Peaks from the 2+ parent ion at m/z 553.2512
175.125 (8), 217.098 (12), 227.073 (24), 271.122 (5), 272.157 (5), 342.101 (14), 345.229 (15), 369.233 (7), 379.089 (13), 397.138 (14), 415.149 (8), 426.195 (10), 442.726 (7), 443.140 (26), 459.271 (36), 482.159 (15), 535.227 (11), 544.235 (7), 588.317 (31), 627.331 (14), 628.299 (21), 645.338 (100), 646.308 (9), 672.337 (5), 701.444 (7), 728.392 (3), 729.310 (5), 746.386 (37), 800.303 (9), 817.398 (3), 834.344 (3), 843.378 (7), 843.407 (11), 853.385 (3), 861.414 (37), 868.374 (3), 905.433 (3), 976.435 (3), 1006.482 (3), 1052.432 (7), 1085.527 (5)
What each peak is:
645.34,y6
746.39,y7
861.41,y8
459.27,y4
588.32,y5
443.14,b4-H2O
345.23,y3
342.10,b3-H2O
627.33,y6-H2O
843.41,y8-H2O
544.24,parent-H2O²⁺
976.44,y9
Best hit: EDDTGENGLR
Match confidence: secure, 99%
Competing matches: none found
Formula: C42H68N14O21; Monoisotopic mass: 1104.4683 Da; Share of listed intensity explained: 58%; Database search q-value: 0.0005; Measured neutral mass: 1104.488 Da; Residues the ladder does not order: G8-R10

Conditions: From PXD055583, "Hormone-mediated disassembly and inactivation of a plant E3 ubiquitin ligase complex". This sample is of Arabidopsis thaliana origin. Enzyme: trypsin. Which instrument? TripleTOF 5600.